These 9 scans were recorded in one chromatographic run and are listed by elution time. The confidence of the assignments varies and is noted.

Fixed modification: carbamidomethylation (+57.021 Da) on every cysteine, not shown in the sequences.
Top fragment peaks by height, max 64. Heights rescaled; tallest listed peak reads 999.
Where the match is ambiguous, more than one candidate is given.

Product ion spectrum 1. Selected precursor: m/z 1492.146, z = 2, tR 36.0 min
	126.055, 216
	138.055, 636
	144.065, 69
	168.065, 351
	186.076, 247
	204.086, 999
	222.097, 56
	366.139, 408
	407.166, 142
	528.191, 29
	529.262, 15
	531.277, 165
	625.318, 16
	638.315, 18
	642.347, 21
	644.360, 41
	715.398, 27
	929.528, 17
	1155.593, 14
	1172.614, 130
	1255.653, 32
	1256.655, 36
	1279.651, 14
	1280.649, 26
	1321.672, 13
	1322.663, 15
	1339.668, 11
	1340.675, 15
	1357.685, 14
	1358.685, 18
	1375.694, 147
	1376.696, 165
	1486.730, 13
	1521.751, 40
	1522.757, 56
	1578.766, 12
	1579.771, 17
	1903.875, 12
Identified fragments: 531.277: y5, 644.360: y6, 715.398: y7, 929.528: y9, 529.262: b5, 642.347: b6, 625.318: b6-NH3, 138.055: HexNAc fragment oxonium, 144.065: HexNAc fragment oxonium, 168.065: HexNAc-2H2O oxonium, 186.076: HexNAc-H2O oxonium, 204.086: HexNAc oxonium, 366.139: HexHexNAc oxonium, 528.191: Hex2HexNAc oxonium, 1172.614: Y0, 1375.694: Y1, 1521.751: Y1+Fuc, 1578.766: Y2, 1376.696: Y1 isotope, 1522.757: Y1+Fuc isotope, 1579.771: Y2 isotope
Putative peptide: N(+1809.67)ETLALPAESK isolated at M+1 90%

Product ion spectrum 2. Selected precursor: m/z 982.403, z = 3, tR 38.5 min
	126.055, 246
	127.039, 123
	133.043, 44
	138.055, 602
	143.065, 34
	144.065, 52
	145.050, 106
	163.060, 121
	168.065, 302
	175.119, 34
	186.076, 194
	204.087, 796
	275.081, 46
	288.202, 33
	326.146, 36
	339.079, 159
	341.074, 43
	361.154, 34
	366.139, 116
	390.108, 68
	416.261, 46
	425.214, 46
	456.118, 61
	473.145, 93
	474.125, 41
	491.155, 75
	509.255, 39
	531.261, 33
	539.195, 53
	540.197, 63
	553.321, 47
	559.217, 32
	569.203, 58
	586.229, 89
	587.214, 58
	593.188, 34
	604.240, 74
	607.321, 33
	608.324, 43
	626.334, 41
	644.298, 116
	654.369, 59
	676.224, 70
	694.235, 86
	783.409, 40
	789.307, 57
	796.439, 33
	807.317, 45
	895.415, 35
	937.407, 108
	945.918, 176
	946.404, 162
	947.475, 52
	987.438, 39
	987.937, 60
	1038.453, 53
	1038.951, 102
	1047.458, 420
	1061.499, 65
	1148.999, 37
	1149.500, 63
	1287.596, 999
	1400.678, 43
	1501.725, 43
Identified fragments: 175.119: y1, 288.202: y2, 416.261: y3, 553.321: y4, 654.369: y5, 783.409: y6, 1061.499: y8, 1287.596: y10, 644.298: y10^2, 1400.678: y11, 1501.725: y12, 275.081: b2, 390.108: b3, 491.155: b4, 604.240: b5, 473.145: b4-H2O, 474.125: b4-NH3, 586.229: b5-H2O, 587.214: b5-NH3, 133.043: a1, 138.055: HexNAc fragment oxonium, 144.065: HexNAc fragment oxonium, 168.065: HexNAc-2H2O oxonium, 186.076: HexNAc-H2O oxonium, 204.087: HexNAc oxonium, 366.139: HexHexNAc oxonium, 945.918: Y0^2, 1047.458: Y1^2, 1148.999: Y2^2, 1149.500: Y2^2 isotope
Putative peptide: CN(+1054.37)DTIPEDYETHQLR 90%

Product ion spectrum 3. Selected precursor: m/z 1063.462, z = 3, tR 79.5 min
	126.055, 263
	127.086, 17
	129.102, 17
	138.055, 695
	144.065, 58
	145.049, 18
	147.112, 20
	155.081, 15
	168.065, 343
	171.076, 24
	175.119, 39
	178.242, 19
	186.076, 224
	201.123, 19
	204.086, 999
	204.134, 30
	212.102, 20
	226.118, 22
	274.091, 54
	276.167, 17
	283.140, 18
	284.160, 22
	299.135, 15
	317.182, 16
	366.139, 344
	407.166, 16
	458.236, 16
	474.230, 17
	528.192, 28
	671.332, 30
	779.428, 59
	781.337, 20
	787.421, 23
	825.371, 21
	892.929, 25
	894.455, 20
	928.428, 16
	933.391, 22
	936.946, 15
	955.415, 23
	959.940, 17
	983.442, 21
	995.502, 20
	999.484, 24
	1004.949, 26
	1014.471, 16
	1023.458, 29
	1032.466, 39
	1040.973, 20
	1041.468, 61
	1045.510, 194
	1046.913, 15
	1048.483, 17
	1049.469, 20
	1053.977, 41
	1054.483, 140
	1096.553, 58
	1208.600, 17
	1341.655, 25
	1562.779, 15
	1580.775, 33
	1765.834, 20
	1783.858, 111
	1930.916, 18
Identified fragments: 147.112: y1, 204.134: y2, 779.428: y7, 894.455: y8, 995.502: y9, 1096.553: y10, 129.102: y1-H2O, 138.055: HexNAc fragment oxonium, 144.065: HexNAc fragment oxonium, 168.065: HexNAc-2H2O oxonium, 186.076: HexNAc-H2O oxonium, 204.086: HexNAc oxonium, 366.139: HexHexNAc oxonium, 528.192: Hex2HexNAc oxonium, 1580.775: Y0, 1783.858: Y1
Putative peptide: EAGNITTDGYEILGK carrying about 1607 Da of N-glycan of unsettled composition, taking the precursor as the M+1 isotope peak 90%

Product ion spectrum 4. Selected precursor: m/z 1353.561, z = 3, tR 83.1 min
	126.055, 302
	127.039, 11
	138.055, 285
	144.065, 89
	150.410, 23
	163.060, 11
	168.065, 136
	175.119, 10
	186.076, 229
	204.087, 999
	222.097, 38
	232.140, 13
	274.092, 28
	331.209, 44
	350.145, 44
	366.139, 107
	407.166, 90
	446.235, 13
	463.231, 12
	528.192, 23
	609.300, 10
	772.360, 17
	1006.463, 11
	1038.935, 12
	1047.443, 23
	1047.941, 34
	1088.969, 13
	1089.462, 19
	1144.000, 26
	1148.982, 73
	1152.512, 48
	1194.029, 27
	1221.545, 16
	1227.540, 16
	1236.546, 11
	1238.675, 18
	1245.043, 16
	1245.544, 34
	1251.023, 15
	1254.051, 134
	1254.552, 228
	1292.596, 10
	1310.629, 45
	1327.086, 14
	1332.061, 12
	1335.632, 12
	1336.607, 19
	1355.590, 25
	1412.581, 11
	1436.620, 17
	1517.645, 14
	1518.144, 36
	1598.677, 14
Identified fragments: 175.119: y1, 232.140: y2, 331.209: y3, 446.235: y4, 609.300: y5, 772.360: y6, 1006.463: y8, 1221.545: y10, 1292.596: y11, 1047.443: y17^2, 463.231: b4, 1038.935: y17-NH3^2, 138.055: HexNAc fragment oxonium, 144.065: HexNAc fragment oxonium, 168.065: HexNAc-2H2O oxonium, 186.076: HexNAc-H2O oxonium, 204.087: HexNAc oxonium, 366.139: HexHexNAc oxonium, 528.192: Hex2HexNAc oxonium, 1152.512: Y0^2, 1254.051: Y1^2, 1327.086: Y1+Fuc^2, 1355.590: Y2^2, 1436.620: Y3^2, 1598.677: Y5^2, 350.145: internal-PHD, 1047.941: y17^2 isotope, 1254.552: Y1^2 isotope
Putative peptide: LPHDCFQNATNSFYYDVGR plus an N-glycan near 1753 Da; its composition is open, taking the precursor as the M+2 isotope peak 90%

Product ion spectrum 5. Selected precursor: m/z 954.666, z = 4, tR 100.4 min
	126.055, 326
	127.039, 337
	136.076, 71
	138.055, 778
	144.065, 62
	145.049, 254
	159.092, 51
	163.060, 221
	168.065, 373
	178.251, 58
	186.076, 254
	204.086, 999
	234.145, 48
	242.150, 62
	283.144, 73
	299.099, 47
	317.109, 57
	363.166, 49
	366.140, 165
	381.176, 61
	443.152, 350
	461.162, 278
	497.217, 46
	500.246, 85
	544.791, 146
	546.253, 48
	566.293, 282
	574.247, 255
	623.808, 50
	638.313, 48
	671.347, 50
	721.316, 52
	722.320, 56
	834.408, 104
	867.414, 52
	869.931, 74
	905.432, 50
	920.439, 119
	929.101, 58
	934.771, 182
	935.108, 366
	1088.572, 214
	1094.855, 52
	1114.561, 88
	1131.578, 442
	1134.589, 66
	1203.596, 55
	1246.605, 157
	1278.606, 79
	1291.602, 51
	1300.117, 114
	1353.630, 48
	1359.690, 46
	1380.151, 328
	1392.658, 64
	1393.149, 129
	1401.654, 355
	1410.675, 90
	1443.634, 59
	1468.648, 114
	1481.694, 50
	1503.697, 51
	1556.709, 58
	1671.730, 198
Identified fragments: 234.145: y2, 500.246: y4, 1088.572: y9, 544.791: y9^2, 1203.596: y10, 497.217: b3, 1353.630: b10, 1468.648: b11, 283.144: a2, 138.055: HexNAc fragment oxonium, 144.065: HexNAc fragment oxonium, 168.065: HexNAc-2H2O oxonium, 186.076: HexNAc-H2O oxonium, 204.086: HexNAc oxonium, 366.140: HexHexNAc oxonium, 920.439: Y1^3, 1278.606: Y0^2, 1380.151: Y1^2, 1481.694: Y2^2, 136.076: imm Y, 159.092: imm W
Putative peptide: YFWYHNDTLLDPSLYKHESK, glycosylated (about 1257 Da of glycan, composition uncertain), taking the precursor as the M+2 isotope peak 90%

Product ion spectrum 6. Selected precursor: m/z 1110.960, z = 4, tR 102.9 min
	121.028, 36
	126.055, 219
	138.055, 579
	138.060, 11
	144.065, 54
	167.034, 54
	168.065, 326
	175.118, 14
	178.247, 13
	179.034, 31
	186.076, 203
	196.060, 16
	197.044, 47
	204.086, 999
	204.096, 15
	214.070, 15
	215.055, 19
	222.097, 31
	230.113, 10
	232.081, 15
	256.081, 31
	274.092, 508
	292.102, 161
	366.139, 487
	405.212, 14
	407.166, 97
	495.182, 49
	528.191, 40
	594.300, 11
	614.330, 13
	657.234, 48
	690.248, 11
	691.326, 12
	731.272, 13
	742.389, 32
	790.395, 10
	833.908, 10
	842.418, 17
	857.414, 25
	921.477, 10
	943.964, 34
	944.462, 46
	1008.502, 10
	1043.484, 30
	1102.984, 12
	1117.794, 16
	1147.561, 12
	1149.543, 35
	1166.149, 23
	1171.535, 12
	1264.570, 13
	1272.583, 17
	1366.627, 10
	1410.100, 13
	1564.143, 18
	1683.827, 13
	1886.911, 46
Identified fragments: 175.118: y1, 614.330: y4, 742.389: y5, 857.414: y6, 1043.484: y8, 1171.535: y9, 1272.583: y10, 138.055: HexNAc fragment oxonium, 144.065: HexNAc fragment oxonium, 168.065: HexNAc-2H2O oxonium, 186.076: HexNAc-H2O oxonium, 204.086: HexNAc oxonium, 274.092: NeuAc-H2O oxonium, 292.102: NeuAc oxonium, 366.139: HexHexNAc oxonium, 528.191: Hex2HexNAc oxonium, 657.234: HexHexNAcNeuAc oxonium, 842.418: Y0^2, 943.964: Y1^2, 1683.827: Y0, 1886.911: Y1, 230.113: internal-TQ, 944.462: Y1^2 isotope
Putative peptide: LANLTQGEDQYYLR carrying about 2757 Da of N-glycan of unsettled composition 90%

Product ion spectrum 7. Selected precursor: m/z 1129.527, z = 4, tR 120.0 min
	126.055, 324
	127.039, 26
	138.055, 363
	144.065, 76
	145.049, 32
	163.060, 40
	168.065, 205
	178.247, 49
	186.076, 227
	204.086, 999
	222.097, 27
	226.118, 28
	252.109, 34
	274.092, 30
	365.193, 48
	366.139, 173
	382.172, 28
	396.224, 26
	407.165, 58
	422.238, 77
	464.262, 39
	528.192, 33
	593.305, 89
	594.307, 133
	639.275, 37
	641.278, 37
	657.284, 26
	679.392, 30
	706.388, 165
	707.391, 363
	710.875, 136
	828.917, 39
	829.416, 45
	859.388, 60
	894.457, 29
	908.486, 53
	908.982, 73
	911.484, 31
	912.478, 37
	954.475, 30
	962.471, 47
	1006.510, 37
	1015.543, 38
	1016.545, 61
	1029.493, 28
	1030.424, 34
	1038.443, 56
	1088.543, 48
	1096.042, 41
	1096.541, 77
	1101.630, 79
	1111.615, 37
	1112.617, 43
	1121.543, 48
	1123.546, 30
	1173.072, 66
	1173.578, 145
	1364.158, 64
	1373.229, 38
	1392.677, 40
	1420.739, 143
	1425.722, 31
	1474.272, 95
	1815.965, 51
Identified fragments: nothing assigned
Putative peptide: none found

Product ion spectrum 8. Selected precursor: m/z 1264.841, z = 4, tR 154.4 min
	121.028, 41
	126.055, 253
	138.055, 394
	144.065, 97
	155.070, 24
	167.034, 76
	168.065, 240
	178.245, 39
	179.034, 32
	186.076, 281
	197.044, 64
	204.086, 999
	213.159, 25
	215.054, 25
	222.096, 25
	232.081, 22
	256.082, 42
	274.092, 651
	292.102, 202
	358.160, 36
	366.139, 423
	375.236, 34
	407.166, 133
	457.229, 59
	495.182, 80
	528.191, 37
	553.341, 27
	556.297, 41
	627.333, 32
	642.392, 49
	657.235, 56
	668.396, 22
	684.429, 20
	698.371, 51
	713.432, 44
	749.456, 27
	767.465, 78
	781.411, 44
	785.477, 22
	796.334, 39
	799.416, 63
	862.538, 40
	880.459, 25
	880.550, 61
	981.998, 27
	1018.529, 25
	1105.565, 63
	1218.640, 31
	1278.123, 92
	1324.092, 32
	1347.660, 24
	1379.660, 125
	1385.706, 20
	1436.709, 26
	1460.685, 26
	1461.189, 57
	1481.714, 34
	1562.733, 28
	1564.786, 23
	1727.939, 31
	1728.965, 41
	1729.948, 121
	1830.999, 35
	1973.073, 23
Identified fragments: nothing assigned
Putative peptide: unidentified

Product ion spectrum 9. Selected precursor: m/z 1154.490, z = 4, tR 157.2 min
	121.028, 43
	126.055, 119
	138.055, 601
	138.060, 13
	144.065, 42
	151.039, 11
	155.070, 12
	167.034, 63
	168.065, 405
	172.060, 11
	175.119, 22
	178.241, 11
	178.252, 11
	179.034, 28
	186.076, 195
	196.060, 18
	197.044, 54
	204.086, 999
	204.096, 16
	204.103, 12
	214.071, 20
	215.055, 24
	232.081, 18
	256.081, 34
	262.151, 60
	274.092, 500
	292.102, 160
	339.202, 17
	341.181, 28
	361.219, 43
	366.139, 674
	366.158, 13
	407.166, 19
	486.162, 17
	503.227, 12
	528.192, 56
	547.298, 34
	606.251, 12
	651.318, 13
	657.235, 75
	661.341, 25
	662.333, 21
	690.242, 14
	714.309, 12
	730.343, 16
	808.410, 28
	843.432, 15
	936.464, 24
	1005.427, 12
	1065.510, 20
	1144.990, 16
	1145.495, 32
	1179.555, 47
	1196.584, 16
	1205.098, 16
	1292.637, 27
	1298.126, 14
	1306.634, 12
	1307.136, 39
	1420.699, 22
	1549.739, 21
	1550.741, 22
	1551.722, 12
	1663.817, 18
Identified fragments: 175.119: y1, 262.151: y2, 361.219: y3, 547.298: y4, 661.341: y5, 808.410: y6, 936.464: y7, 1065.510: y8, 1179.555: y9, 1292.637: y10, 1420.699: y11, 1549.739: y12, 730.343: b7-NH3, 843.432: b8-NH3, 138.055: HexNAc fragment oxonium, 144.065: HexNAc fragment oxonium, 168.065: HexNAc-2H2O oxonium, 186.076: HexNAc-H2O oxonium, 204.086: HexNAc oxonium, 274.092: NeuAc-H2O oxonium, 292.102: NeuAc oxonium, 366.139: HexHexNAc oxonium, 528.192: Hex2HexNAc oxonium, 657.235: HexHexNAcNeuAc oxonium, 1205.098: Y0^2, 1306.634: Y1^2, 1307.136: Y1^2 isotope, 1550.741: y12 isotope
Putative peptide: MLN(+2204.77)TSSLLEQLNEQFNWVSR isolated at M+1 90%

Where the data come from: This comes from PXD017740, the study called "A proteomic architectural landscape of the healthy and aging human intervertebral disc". The sample comes from Homo sapiens. Spatial proteomics of human lumbar intervertebral discs from a young and an aged cadaver, sampling 11 locations (outer and inner annulus fibrosus, nucleus pulposus and transition zone) across three disc levels to build a reference proteome and describe age-related changes. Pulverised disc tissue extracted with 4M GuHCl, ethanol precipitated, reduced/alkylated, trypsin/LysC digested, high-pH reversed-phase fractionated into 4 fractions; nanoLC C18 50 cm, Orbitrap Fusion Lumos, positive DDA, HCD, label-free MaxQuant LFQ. Sample details: material: intervertebral disc; extract: 4M guanidine hydrochloride extract, tryptic peptides; fraction: high pH reversed-phase fraction 2. Protein digestion was performed with trypsin. Peptides were fragmented with HCD and the spectra were recorded on Orbitrap Fusion Lumos.